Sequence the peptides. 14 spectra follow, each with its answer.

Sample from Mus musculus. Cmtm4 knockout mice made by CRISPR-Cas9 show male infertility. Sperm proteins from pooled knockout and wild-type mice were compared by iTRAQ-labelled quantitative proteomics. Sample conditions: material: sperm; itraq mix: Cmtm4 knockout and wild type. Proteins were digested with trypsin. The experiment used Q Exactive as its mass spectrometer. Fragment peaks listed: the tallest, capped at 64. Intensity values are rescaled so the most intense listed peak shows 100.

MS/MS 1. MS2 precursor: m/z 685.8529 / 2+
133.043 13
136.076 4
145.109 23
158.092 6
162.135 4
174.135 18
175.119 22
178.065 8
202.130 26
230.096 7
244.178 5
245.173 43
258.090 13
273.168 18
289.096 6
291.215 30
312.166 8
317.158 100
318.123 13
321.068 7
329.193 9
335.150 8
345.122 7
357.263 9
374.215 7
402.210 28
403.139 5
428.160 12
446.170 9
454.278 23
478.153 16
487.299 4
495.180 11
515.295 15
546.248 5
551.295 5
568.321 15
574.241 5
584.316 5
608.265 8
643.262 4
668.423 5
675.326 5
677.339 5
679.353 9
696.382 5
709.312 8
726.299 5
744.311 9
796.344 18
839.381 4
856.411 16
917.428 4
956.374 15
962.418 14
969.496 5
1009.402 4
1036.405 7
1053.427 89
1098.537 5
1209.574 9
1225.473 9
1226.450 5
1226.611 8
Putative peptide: [iTRAQ4plex]-QEIC[Carbamidomethyl]QNYK[iTRAQ4plex], high, 99%
Bonds covered: 7 of 7
Peak annotations:
133.04  immonium C(cam)
136.08  immonium Y
145.11  intact tag
245.17  a1
273.17  b1
291.22  y1
374.22  a2
402.21  b2
403.14  int C[Carbamidomethyl]QN
454.28  y2
487.30  a3
515.30  b3
551.30  y3-NH3
568.32  y3
675.33  b4
677.34  p-NH3++
679.35  y4-NH3
696.38  y4
839.38  y5-NH3
856.41  y5
917.43  b6
969.50  y6
1098.54  y7

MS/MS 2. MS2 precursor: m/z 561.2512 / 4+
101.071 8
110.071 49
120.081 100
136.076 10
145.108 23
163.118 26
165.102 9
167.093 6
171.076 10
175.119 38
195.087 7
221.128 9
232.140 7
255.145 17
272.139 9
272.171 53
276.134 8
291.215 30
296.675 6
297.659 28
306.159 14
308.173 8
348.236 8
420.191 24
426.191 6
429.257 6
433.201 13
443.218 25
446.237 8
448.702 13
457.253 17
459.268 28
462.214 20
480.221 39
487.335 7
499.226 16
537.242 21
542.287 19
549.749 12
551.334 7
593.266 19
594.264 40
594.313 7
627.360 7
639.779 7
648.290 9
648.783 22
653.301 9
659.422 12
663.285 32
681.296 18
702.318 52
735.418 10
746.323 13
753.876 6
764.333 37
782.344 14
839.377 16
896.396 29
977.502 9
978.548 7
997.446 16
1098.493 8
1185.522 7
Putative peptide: [iTRAQ4plex]-YGDGGSTFQSTTGHC[Carbamidomethyl]VHMR, high, 99%
Bonds covered: 16 of 18
Protein match: Heterogeneous nuclear ribonucleoprotein H (Hnrnph1, O35737)
Peak annotations:
101.07  immonium Q
110.07  immonium H
120.08  immonium F
136.08  immonium Y
145.11  intact tag
167.09  int GH-CO
175.12  y1
195.09  int GH
276.13  int FQ
306.16  y2
308.17  b1
420.19  y6++
426.19  y3-NH3
443.22  y3
448.70  y7++
462.21  b3-H2O
480.22  b3
499.23  y8++
537.24  b4
542.29  y4
549.75  y9++
593.27  y10++
594.26  b5
648.29  y11-H2O++
648.78  y11-NH3++
653.30  a6
663.29  b6-H2O
681.30  b6
702.32  y5
764.33  b7-H2O
782.34  b7
839.38  y6
896.40  y7
997.45  y8
1098.49  y9
1185.52  y10

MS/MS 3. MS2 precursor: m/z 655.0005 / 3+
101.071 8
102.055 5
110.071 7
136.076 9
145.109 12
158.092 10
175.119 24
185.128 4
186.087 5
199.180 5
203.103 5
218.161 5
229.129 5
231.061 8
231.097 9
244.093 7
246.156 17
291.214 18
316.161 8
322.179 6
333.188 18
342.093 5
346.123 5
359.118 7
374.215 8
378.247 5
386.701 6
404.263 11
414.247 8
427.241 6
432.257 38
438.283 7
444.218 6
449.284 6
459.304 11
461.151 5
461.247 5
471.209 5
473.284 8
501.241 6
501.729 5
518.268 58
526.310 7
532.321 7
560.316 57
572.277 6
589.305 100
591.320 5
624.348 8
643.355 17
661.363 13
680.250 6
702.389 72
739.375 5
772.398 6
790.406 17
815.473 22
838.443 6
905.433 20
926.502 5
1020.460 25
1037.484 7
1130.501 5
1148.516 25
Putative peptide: [iTRAQ4plex]-TSVQTEDDQLIAGQSAR, high, 99%
Bonds covered: 14 of 16
Peak annotations:
101.07  immonium Q
102.06  immonium E
145.11  intact tag
158.09  y1-NH3
175.12  y1
185.13  int IA
186.09  int GQ
203.10  int TE-CO
218.16  a1
229.13  y2-NH3
231.06  int DD
231.10  int TE
244.09  int DQ
246.16  b1
316.16  y3-NH3
333.19  b2
346.12  int TED
359.12  int DDQ
404.26  a3
414.25  b3-H2O
432.26  b3
444.22  y4-NH3
461.15  int TEDD
461.25  y4
501.24  y5-NH3
518.27  y5
532.32  a4
560.32  b4
572.28  y6-NH3
589.31  y6
643.36  b5-H2O
661.36  b5
702.39  y7
772.40  b6-H2O
790.41  b6
815.47  y8
905.43  b7
926.50  y9-NH3
1020.46  b8
1130.50  b9-H2O
1148.52  b9

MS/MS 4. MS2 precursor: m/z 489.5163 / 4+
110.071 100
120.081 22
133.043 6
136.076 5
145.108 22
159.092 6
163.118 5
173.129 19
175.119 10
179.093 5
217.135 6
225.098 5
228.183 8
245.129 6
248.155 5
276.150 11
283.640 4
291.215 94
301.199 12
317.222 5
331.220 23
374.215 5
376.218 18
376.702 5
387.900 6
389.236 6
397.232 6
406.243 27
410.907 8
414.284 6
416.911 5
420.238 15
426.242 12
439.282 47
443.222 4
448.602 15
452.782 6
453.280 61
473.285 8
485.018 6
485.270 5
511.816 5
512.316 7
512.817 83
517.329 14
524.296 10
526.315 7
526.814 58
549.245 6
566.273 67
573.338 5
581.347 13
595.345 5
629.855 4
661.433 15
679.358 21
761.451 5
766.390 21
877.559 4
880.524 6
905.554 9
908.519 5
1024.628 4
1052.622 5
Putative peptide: [iTRAQ4plex]-MIK[iTRAQ4plex]PFFHSLC[Carbamidomethyl]DK[iTRAQ4plex], fairly high, 90%
Bonds covered: 10 of 11
Protein match: Thioredoxin (Txn, P10639)
Peak annotations:
110.07  immonium H
120.08  immonium F
133.04  immonium C(cam)
145.11  intact tag
217.14  int PF-CO
225.10  int HS
245.13  int PF
248.16  a1
276.15  b1
283.64  y3++
291.22  y1
331.22  b3++
389.24  b2
397.23  b7+++
406.24  y2
426.24  b8+++
443.22  y6-H2O++
453.28  b5++
485.02  p-H2O++++
485.27  p-NH3++++
517.33  int K[iTRAQ4plex]PF
526.81  b6++
549.25  y3-NH3
566.27  y3
595.35  b7++
629.86  b8-H2O++
661.43  b3
679.36  y4
766.39  y5
877.56  a5
905.55  b5
1024.63  a6
1052.62  b6

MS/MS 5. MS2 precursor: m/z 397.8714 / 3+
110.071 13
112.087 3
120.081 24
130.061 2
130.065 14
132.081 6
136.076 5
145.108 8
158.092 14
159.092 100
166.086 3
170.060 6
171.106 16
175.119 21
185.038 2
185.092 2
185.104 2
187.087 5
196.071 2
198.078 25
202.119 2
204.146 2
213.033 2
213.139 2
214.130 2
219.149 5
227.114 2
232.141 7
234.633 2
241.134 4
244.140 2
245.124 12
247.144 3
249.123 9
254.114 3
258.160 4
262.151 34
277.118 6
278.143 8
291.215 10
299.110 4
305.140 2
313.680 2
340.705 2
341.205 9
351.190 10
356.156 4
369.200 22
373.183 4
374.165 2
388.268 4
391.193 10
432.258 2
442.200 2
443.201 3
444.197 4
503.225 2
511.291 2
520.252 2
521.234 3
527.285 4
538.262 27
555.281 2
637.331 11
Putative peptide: [iTRAQ4plex]-SHWVFESR, high, 99%
Bonds covered: 7 of 7
Protein match: Golgi apparatus membrane protein TVP23 homolog B (Tvp23b, Q9D8T4)
Peak annotations:
110.07  immonium H
112.09  immonium R-NH3
120.08  immonium F
145.11  intact tag
158.09  y1-NH3
159.09  immonium W
175.12  y1
185.10  b2++
204.15  a1
219.15  int VF-CO
232.14  b1
244.14  y2-H2O
245.12  y2-NH3
247.14  int VF
249.12  int FE-CO
262.15  y2
277.12  int FE
278.14  b3++
341.21  a2
351.19  b2-H2O
369.20  b2
373.18  y3-H2O
374.17  y3-NH3
391.19  y3
520.25  y4-H2O
521.23  y4-NH3
527.29  a3
538.26  y4
555.28  b3
637.33  y5

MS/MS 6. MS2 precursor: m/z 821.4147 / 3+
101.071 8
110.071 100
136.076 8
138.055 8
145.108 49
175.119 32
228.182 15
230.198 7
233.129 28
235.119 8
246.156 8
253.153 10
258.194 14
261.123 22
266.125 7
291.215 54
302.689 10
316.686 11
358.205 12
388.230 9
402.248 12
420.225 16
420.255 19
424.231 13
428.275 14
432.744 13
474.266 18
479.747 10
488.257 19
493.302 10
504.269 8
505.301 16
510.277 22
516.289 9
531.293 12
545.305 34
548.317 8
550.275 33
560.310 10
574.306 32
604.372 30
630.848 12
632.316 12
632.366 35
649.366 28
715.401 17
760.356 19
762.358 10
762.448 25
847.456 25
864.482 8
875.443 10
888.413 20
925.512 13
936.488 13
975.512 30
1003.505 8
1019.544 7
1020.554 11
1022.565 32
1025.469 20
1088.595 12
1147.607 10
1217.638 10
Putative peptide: [iTRAQ4plex]-IMQDK[iTRAQ4plex]DQLIHQM[Oxidation]QEGTSR, fairly high, 90%
Bonds covered: 7 of 17
Protein match: Tektin-5 (Tekt5, G5E8A8)
Peak annotations:
101.07  immonium Q
110.07  immonium H
145.11  intact tag
175.12  y1
230.20  a1
258.19  b1
420.23  y4
510.28  b6++
516.29  int QDK[iTRAQ4plex]
574.31  b7++
630.85  b8++
632.32  b4
760.36  y7-CH4SO
888.41  y8-CH4SO
1019.54  b6
1147.61  b7

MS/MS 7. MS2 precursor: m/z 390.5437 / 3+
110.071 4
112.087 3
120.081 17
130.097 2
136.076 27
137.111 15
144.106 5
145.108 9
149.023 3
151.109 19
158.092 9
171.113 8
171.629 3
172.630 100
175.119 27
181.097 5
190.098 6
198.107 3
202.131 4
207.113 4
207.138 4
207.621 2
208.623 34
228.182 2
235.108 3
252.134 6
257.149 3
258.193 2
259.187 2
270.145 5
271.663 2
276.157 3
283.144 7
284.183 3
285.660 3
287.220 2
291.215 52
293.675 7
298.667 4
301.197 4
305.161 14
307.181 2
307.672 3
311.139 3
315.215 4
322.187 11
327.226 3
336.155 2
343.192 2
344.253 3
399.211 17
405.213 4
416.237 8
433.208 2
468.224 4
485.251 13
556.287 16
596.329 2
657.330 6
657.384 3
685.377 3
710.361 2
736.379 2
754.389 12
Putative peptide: [iTRAQ4plex]-RDPTAYFR, high, 99%
Bonds covered: 7 of 7
Protein match: Isoform 2 of Transmembrane protein 254 (Tmem254, P0DN89-2)
Peak annotations:
112.09  immonium R-NH3
120.08  immonium F
136.08  immonium Y
145.11  intact tag
151.11  b1++
158.09  y1-NH3
175.12  y1
207.11  int AY-CO
208.62  b2++
235.11  int AY
252.13  y6+++
257.15  b3++
270.15  int PTA
283.14  int YF-CO
298.67  b4-H2O++
305.16  y2-NH3
307.67  b4++
311.14  int YF
322.19  y2
336.16  int TAY
343.19  b5++
399.21  b2-NH3
416.24  b2
433.21  int PTAY
468.22  y3-NH3
485.25  y3
556.29  y4
596.33  b4-H2O
657.33  y5
657.38  a5
685.38  b5
736.38  y6-H2O
754.39  y6

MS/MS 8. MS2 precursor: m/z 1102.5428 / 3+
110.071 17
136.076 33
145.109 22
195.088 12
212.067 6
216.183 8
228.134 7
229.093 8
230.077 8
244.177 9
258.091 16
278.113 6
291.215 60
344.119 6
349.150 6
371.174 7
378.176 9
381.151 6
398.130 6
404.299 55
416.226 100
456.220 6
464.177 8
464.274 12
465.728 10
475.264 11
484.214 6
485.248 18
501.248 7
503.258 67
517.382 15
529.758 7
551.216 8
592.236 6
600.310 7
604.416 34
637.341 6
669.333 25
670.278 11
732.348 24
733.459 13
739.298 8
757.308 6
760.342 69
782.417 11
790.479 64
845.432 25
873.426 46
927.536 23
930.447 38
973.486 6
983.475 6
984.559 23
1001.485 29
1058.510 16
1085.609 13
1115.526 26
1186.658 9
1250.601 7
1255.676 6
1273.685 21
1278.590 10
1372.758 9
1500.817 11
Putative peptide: [iTRAQ4plex]-VGDSPC[Carbamidomethyl]IGAGGYADNNLGAVSTTGHGESILK[iTRAQ4plex], high, 99%
Bonds covered: 24 of 30
Protein match: Isoaspartyl peptidase/L-asparaginase (Asrgl1, Q8C0M9)
Peak annotations:
110.07  immonium H
136.08  immonium Y
145.11  intact tag
195.09  int GH
216.18  a1
228.13  int NL
229.09  int NN
230.08  int DN
244.18  b1
258.09  int PC[Carbamidomethyl]
278.11  int GGY
291.22  y1
344.12  int DNN
349.15  int AGGY
371.17  int PC[Carbamidomethyl]I
381.15  int GHGE
404.30  y2
416.23  b3
464.18  int YADN
464.27  y7++
475.26  a4
485.25  b4-H2O
503.26  b4
517.38  y3
600.31  b5
604.42  y4
637.34  y11++
732.35  a6
733.46  y5
760.34  b6
790.48  y6
845.43  a7
873.43  b7
927.54  y7
930.45  b8
973.49  a9
983.48  b9-H2O
984.56  y8
1001.49  b9
1058.51  b10
1085.61  y9
1115.53  b11
1186.66  y10
1250.60  a12
1255.68  y11-H2O
1273.69  y11
1278.59  b12
1372.76  y12
1500.82  y14

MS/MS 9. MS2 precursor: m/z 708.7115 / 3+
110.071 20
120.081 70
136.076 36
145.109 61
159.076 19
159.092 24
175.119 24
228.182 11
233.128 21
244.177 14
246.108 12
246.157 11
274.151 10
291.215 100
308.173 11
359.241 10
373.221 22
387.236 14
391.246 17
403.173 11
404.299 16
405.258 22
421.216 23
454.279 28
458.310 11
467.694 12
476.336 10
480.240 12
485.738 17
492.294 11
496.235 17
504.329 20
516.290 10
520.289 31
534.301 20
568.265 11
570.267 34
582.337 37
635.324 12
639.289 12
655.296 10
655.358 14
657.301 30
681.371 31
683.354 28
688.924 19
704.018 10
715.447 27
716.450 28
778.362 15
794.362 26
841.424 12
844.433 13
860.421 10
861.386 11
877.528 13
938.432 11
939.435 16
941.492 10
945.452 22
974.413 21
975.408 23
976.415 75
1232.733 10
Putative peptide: [iTRAQ4plex]-TLVSLGLMQVSTDQQGFR, fairly high, 90%
Bonds covered: 7 of 17
Protein match: Glutamine rich 2 (Qrich2, A0A140LIY9)
Peak annotations:
120.08  immonium F
145.11  intact tag
175.12  y1
246.16  b1
359.24  b2
458.31  b3
635.32  y5
715.45  b6
938.43  y8

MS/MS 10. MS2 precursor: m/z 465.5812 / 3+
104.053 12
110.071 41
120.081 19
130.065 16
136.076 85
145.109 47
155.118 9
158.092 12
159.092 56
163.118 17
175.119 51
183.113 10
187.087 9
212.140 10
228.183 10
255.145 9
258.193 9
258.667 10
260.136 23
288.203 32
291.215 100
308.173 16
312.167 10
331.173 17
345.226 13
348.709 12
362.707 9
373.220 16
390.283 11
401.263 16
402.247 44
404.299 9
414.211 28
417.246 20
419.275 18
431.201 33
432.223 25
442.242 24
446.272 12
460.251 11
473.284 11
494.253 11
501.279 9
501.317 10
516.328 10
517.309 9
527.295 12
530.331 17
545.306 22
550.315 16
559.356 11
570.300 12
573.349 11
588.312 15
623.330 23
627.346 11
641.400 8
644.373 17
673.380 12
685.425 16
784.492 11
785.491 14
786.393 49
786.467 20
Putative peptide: [iTRAQ4plex]-DISQYNLEIR, fairly high, 90%
Bonds covered: 9 of 9
Protein match: Coiled-coil domain-containing protein 63 (Ccdc63, Q8CDV6)
Peak annotations:
136.08  immonium Y
145.11  intact tag
158.09  y1-NH3
175.12  y1
260.14  b1
288.20  y2
345.23  a2
373.22  b2
417.25  y3
442.24  b3-H2O
460.25  b3
530.33  y4
570.30  b4-H2O
588.31  b4
627.35  y5-NH3
644.37  y5

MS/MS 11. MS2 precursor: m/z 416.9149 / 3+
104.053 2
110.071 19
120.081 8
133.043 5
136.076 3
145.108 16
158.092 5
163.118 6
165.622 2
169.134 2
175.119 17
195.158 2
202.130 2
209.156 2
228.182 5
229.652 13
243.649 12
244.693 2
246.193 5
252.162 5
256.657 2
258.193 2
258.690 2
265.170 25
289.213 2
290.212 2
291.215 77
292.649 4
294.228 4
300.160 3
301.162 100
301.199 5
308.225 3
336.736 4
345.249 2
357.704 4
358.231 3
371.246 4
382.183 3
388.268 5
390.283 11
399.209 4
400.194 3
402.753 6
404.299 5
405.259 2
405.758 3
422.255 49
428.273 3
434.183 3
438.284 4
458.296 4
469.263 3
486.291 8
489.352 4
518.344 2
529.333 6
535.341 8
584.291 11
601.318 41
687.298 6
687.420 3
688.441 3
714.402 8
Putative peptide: [iTRAQ4plex]-RGQDLIMK[iTRAQ4plex], high, 98%
Bonds covered: 6 of 7
Protein match: DnaJ homolog subfamily A member 4 (Dnaja4, Q9JMC3)
Peak annotations:
104.05  immonium M
145.11  intact tag
243.65  b3++
291.22  y1
292.65  b4-NH3++
301.16  b4++
357.70  b5++
358.23  b2
422.26  y2
458.30  a3
469.26  b3-NH3
486.29  b3
535.34  y3
584.29  b4-NH3
601.32  b4
714.40  b5

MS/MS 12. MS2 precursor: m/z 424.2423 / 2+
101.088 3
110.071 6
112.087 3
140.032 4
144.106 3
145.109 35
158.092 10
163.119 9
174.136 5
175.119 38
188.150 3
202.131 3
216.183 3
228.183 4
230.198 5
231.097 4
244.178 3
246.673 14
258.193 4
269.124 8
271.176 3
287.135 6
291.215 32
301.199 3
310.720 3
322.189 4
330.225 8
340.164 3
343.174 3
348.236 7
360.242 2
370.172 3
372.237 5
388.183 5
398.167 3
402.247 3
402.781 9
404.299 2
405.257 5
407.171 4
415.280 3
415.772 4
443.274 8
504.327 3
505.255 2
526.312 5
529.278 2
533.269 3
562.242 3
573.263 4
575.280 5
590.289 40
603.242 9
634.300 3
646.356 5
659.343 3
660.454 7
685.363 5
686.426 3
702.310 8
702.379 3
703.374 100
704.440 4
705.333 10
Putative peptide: [iTRAQ4plex]-IGGATER, high, 99%
Bonds covered: 5 of 6
Protein match: Fumarate hydratase, mitochondrial (Fh, P97807)
Peak annotations:
112.09  immonium R-NH3
145.11  intact tag
158.09  y1-NH3
175.12  y1
230.20  a1
258.19  b1
287.14  y2-NH3
372.24  b3
388.18  y3-NH3
415.28  a4
443.27  b4
526.31  b5-H2O
533.27  y5
573.26  y6-NH3
590.29  y6

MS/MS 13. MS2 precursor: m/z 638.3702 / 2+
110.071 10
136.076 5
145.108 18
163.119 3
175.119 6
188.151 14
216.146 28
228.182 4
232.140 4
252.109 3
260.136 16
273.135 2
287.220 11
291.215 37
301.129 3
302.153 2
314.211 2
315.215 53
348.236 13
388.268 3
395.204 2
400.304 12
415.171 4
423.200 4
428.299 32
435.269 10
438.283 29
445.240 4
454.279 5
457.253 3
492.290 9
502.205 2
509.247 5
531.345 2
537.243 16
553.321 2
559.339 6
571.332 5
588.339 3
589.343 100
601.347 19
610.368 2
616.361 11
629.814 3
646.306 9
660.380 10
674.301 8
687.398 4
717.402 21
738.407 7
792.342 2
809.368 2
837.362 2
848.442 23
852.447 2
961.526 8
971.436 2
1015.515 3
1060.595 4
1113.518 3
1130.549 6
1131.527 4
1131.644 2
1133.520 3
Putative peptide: [iTRAQ4plex]-AVIMGAPGSGK[iTRAQ4plex], high, 99%
Bonds covered: 10 of 10
Protein match: GTP:AMP phosphotransferase AK3, mitochondrial (Ak3, Q9WTP7)
Peak annotations:
145.11  intact tag
188.15  a1
216.15  b1
287.22  a2
291.22  y1
302.15  int IMG
315.22  b2
348.24  y2
400.30  a3
428.30  b3
435.27  y3
492.29  y4
531.35  a4
559.34  b4
571.33  y5-H2O
589.34  y5
616.36  b5
660.38  y6
687.40  b6
717.40  y7
848.44  y8
961.53  y9
1060.60  y10

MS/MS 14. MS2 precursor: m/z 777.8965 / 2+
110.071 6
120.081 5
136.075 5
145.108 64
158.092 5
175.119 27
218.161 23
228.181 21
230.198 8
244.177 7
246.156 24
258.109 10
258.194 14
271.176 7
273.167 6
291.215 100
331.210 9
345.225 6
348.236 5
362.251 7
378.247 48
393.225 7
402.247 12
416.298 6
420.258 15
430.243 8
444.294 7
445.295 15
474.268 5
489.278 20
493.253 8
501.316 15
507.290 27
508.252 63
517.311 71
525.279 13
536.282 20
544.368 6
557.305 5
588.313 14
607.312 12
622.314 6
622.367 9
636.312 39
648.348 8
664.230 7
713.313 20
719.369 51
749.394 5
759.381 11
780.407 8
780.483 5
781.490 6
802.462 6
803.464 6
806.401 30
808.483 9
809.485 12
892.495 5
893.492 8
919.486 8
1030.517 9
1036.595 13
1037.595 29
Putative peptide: [iTRAQ4plex]-TFDQLSPDESK[iTRAQ4plex], high, 99%
Bonds covered: 10 of 10
Protein match: Reticulocalbin-1 (Rcn1, Q05186)
Peak annotations:
120.08  immonium F
145.11  intact tag
218.16  a1
246.16  b1
291.22  y1
378.25  y2
393.23  b2
489.28  y3-H2O
507.29  y3
508.25  b3
622.31  y4
636.31  b4
719.37  y5
749.39  b5
806.40  y6
919.49  y7
1030.52  y8-NH3